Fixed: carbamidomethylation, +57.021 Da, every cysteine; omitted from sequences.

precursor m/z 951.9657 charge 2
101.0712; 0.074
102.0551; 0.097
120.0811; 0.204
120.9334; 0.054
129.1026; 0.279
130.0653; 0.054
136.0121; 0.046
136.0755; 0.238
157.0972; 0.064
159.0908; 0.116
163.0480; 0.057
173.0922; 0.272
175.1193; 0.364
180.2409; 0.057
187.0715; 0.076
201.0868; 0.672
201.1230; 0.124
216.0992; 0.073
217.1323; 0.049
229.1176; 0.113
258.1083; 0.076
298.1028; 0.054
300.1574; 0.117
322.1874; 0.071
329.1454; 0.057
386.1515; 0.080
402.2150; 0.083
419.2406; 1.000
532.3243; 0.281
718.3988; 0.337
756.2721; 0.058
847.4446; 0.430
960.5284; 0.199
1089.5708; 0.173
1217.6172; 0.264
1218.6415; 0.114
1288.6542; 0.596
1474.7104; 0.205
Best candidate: AEVEGEAQEIEWLPFR (99%)
Monoisotopic mass: 1901.9159 Da | Protein match: Zinc finger protein 462 (ZNF462, Q96JM2) | Precursor neutral mass: 1901.917 Da | Residues the ladder does not order: A1-E2, G5-E6
Interpreted peaks: 101.0712 (Imm-Q), 102.0551 (Imm-E), 120.0811 (Imm-F), 159.0908 (Imm-W), 173.0922 (a2), 175.1193 (y1), 187.0715 (EG internal), 201.0868 (b2), 201.1230 (EV-CO internal), 229.1176 (EV internal), 258.1083 (QE internal), 300.1574 (b3), 322.1874 (y2), 329.1454 (EAQ internal), 402.2150 (y3-NH3), 419.2406 (y3), 532.3243 (y4), 718.3988 (y5), 847.4446 (y6), 960.5284 (y7), 1089.5708 (y8), 1217.6172 (y9), 1288.6542 (y10), 1474.7104 (y12)

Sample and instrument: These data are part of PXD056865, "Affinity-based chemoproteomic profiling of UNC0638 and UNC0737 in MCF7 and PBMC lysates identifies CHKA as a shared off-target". The sample was obtained from Homo sapiens. Recorded for this sample: strain: MCF7; material: whole cell lysate; extract: affinity pull-down on immobilised UNC0965 (biotinylated UNC0638). enzyme=trypsin. Data were collected on Q Exactive. The software merged each recognised isotope cluster into one peak at charge 1.